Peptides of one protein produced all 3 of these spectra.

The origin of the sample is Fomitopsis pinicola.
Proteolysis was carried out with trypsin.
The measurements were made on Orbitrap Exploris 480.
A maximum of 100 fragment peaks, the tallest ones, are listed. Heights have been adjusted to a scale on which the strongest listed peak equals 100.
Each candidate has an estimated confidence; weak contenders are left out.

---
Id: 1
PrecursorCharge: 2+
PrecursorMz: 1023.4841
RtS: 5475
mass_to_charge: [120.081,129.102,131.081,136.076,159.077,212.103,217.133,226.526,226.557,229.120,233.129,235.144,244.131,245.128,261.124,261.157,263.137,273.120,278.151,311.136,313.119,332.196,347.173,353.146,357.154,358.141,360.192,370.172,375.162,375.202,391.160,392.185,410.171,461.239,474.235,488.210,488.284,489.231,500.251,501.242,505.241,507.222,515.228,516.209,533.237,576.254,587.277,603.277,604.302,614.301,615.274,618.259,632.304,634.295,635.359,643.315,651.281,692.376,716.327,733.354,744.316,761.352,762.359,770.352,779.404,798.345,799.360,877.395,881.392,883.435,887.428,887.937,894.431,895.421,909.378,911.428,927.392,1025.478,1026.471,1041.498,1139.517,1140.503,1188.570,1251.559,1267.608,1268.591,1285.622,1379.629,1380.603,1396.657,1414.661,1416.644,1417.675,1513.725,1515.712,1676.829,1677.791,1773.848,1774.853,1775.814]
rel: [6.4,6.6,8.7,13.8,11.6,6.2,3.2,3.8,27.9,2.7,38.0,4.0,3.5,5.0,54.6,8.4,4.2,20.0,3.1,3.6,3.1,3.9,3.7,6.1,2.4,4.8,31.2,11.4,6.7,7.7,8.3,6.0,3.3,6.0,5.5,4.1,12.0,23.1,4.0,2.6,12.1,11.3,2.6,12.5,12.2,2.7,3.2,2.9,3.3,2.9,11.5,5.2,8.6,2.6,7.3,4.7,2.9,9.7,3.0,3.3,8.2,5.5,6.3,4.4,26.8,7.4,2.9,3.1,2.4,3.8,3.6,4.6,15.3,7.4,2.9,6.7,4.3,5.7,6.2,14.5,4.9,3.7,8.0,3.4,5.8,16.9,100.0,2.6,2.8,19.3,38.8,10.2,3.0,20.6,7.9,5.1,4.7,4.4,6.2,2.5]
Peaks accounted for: 261.157 [y2], 375.202 [y3], 488.284 [y4], 635.359 [y5], 692.376 [y6], 779.404 [y7], 894.431 [y8], 1041.498 [y9], 1188.570 [y10], 1285.622 [y11], 643.315 [y11(2+)], 1414.661 [y12], 1513.725 [y13], 1773.848 [y15], 887.428 [y15(2+)], 159.077 [b2], 273.120 [b3], 370.172 [b4], 533.237 [b5], 632.304 [b6], 761.352 [b7], 129.102 [y1-18], 244.131 [y2-17], 1267.608 [y11-18], 1268.591 [y11-17], 1396.657 [y12-18], 353.146 [b4-17], 515.228 [b5-18], 516.209 [b5-17], 614.301 [b6-18], 615.274 [b6-17], 744.316 [b7-17], 131.081 [a2], 245.128 [a3], 505.241 [a5], 733.354 [a7], 212.103 [NP internal], 229.120 [VE internal], 233.129 [PY-28 internal], 235.144 [YV-28 internal], 261.124 [PY internal], 263.137 [YV internal], 360.192 [PYV internal], 392.185 [YVE internal], 410.171 [FFD internal], 474.235 [NPYV internal], 507.222 [PFFD internal], 651.281 [PFFDSG internal], 120.081 [Imm-F], 136.076 [Imm-Y], 887.937 [y15(2+) 13C], 1774.853 [y15 13C]
Suggested sequence: SANPYVEPFFDSGFLNNK
Estimated probability: 99%

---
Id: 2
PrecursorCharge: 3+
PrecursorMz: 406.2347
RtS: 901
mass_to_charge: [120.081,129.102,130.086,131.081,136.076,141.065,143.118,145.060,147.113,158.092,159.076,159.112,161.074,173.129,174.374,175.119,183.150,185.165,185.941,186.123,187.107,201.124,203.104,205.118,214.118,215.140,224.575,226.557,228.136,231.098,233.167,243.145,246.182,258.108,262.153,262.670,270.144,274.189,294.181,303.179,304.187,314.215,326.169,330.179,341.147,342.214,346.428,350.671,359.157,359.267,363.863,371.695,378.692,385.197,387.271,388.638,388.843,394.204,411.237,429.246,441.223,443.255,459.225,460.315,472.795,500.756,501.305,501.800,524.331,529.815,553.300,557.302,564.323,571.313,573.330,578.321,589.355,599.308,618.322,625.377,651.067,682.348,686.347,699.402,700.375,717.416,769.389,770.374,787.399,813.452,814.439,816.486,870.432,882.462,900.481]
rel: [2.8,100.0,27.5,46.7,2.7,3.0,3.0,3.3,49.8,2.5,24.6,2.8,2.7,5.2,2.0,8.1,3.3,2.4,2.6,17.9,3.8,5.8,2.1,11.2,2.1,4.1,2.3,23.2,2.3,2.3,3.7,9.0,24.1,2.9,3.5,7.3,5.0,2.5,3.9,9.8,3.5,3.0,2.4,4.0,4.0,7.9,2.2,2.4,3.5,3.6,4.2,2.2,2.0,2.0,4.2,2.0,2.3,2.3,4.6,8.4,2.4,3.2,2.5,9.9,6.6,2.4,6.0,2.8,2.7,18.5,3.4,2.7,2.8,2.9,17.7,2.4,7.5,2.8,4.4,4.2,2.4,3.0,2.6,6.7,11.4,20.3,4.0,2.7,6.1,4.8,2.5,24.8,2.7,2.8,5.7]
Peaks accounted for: 147.113 [y1], 246.182 [y2], 359.267 [y3], 460.315 [y4], 589.355 [y5], 717.416 [y6], 816.486 [y7], 472.795 [y8(2+)], 501.305 [y9(2+)], 529.815 [y10(2+)], 573.330 [y11(2+)], 159.076 [b2], 129.102 [y1-18], 130.086 [y1-17], 699.402 [y6-18], 564.323 [y11-18(2+)], 141.065 [b2-18], 131.081 [a2], 145.060 [SG internal], 186.123 [GK internal], 203.104 [ET-28 internal], 215.140 [TI internal], 228.136 [VQ internal], 231.098 [ET internal], 243.145 [GGK internal], 258.108 [QE internal], 330.179 [SGGK internal], 341.147 [QET-18 internal], 342.214 [GGKV internal], 359.157 [QET internal]
Suggested sequence: ASGGKVQETIVK
Estimated probability: 99%

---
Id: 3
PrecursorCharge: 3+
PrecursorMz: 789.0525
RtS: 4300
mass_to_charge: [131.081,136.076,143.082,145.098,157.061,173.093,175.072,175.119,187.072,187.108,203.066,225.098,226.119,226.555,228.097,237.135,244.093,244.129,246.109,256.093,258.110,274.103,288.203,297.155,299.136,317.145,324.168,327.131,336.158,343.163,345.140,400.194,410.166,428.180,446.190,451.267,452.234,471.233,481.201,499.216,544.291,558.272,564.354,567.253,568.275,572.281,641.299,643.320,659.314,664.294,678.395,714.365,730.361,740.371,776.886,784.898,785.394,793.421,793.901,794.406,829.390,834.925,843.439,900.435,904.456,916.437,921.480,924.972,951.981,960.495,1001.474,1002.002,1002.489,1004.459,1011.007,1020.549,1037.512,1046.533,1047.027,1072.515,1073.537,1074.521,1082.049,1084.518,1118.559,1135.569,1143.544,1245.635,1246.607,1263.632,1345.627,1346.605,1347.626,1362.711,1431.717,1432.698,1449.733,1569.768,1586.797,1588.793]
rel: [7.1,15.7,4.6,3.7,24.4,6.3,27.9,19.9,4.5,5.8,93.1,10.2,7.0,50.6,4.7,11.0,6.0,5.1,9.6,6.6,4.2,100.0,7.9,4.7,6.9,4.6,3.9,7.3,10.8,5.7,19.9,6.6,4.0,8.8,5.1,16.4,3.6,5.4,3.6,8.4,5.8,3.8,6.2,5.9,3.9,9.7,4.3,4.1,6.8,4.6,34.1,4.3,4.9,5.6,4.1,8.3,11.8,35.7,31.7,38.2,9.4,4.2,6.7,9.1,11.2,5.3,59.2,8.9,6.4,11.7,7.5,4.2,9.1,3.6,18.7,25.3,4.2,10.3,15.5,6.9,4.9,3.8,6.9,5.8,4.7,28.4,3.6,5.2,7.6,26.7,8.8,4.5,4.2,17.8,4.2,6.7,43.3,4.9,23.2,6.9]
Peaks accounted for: 175.119 [y1], 288.203 [y2], 451.267 [y3], 564.354 [y4], 678.395 [y5], 793.421 [y6], 921.480 [y7], 1020.549 [y8], 1135.569 [y9], 1263.632 [y10], 1362.711 [y11], 1449.733 [y12], 1586.797 [y13], 793.901 [y13(2+)], 843.439 [y14(2+)], 924.972 [y15(2+)], 960.495 [y16(2+)], 1011.007 [y17(2+)], 1046.533 [y18(2+)], 1082.049 [y19(2+)], 203.066 [b2], 274.103 [b3], 345.140 [b4], 446.190 [b5], 904.456 [y7-17], 452.234 [y7-18(2+)], 1118.559 [y9-17], 1245.635 [y10-18], 1246.607 [y10-17], 1431.717 [y12-18], 1432.698 [y12-17], 1569.768 [y13-17], 784.898 [y13-18(2+)], 785.394 [y13-17(2+)], 834.925 [y14-17(2+)], 951.981 [y16-17(2+)], 1002.002 [y17-18(2+)], 1002.489 [y17-17(2+)], 1037.512 [y18-18(2+)], 1073.537 [y19-17(2+)], 256.093 [b3-18], 327.131 [b4-18], 428.180 [b5-18], 499.216 [b6-18], 1084.518 [b11-18], 664.294 [b13-18(2+)], 175.072 [a2], 246.109 [a3], 317.145 [a4], 143.082 [AA internal], 145.098 [AT-28 internal], 173.093 [AT internal], 187.072 [DA internal], 187.108 [SV internal], 225.098 [HS internal], 226.119 [AAT-18 internal], 237.135 [VH internal], 244.093 [QD internal], 244.129 [AAT internal], 258.110 [DAA internal], 324.168 [VHS internal], 336.158 [TAY internal], 343.163 [VQD internal], 471.233 [AYVH internal], 136.076 [Imm-Y], 794.406 [y13(2+) 13C], 1047.027 [y18(2+) 13C]
Suggested sequence: SDAATAYVHSVQDVQDNLYLR
Estimated probability: 99%

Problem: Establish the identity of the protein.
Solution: Glucose-methanol-choline oxidoreductase N-terminal domain-containing protein (FOMPIDRAFT_1030775, S8FNA5, Fomitopsis schrenkii).

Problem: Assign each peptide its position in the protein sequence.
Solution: SDAATAYVHSVQDVQDNLYLR (203-223), ASGGKVQETIVK (251-262), SANPYVEPFFDSGFLNNK (437-454).

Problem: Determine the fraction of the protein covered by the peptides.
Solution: 51 of 649 amino acid residues (8%).